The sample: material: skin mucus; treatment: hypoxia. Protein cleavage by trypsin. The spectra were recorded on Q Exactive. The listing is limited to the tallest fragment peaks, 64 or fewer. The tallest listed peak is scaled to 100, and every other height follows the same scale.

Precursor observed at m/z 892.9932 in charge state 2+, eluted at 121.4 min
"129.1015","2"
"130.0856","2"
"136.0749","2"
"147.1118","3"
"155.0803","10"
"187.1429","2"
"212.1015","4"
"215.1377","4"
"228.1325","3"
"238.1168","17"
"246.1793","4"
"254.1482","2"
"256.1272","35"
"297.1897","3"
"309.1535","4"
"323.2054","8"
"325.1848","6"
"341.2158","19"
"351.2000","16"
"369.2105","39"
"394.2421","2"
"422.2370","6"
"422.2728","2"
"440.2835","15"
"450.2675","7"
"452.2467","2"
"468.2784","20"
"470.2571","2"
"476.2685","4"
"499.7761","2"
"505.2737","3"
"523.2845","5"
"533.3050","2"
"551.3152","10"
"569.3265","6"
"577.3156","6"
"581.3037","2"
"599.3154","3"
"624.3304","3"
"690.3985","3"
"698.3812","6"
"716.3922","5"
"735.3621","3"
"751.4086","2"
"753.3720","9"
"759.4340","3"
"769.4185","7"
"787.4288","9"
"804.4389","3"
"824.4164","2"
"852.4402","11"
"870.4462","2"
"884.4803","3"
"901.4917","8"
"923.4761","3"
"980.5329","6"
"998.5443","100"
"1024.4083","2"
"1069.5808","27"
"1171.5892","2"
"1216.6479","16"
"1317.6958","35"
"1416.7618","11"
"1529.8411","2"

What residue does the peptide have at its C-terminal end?
Residue: lysine (K).

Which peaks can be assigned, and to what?
y(1) 147.1118, y(2) 246.1793, y(4) 476.2685, y(5) 577.3156, y(6) 690.3985, y(7) 804.4389, y(8) 901.4917, y(9) 998.5443, y(9)^2+ 499.7761, y(10) 1069.5808, y(11) 1216.6479, y(12) 1317.6958, y(13) 1416.7618, y(14) 1529.8411, b(2) 155.0803, b(3) 256.1272, b(4) 369.2105, b(5) 468.2784, b(6) 569.3265, b(7) 716.3922, b(8) 787.4288, b(9) 884.4803, y(1)-H2O 129.1015, y(1)-NH3 130.0856, y(9)-H2O 980.5329, b(3)-H2O 238.1168, b(4)-H2O 351.2000, b(5)-H2O 450.2675, b(6)-H2O 551.3152, b(7)-H2O 698.3812, b(8)-H2O 769.4185, a(3) 228.1325, a(4) 341.2158, a(5) 440.2835, a(8) 759.4340, TL-CO internal 187.1429, PN internal 212.1015, TL internal 215.1377, PPN internal 309.1535, PNL internal 325.1848, PPNL internal 422.2370, PPNLT internal 523.2845, PPNLTT internal 624.3304

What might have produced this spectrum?
- PGTLVTFAPPNLTTEVK (prob. 0.99)

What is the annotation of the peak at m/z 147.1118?
Ion y(1) is the peak at m/z 147.1118: the last residue (K), charge 1+.